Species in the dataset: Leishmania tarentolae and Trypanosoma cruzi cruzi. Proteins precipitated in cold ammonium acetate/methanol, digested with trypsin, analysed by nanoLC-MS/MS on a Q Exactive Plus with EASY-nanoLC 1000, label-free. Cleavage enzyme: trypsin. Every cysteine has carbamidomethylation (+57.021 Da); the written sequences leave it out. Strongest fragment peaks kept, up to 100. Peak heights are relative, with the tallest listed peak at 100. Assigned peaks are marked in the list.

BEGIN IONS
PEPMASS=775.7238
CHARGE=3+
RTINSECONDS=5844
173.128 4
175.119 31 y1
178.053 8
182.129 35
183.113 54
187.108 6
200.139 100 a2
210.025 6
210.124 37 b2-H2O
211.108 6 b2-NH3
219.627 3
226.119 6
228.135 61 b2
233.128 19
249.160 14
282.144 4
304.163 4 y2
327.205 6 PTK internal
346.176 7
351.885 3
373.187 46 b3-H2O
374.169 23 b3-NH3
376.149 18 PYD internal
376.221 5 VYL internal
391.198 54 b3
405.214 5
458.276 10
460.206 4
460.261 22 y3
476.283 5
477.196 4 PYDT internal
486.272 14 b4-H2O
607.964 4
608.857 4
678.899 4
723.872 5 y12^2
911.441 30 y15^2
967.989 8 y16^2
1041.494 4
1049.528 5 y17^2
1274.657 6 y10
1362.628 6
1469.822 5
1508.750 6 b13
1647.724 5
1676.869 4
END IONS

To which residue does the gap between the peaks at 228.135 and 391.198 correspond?
Subtraction gives 163.063, which matches the residue mass of tyrosine (Y) (163.063).

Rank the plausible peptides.
QVYLPYDTAPTKMELDRER
Match confidence: 0.99

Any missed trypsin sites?
2, C-terminal to K12 and R17.

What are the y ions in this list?
y1, y2, y3, y10, y12, y15, y16 and y17.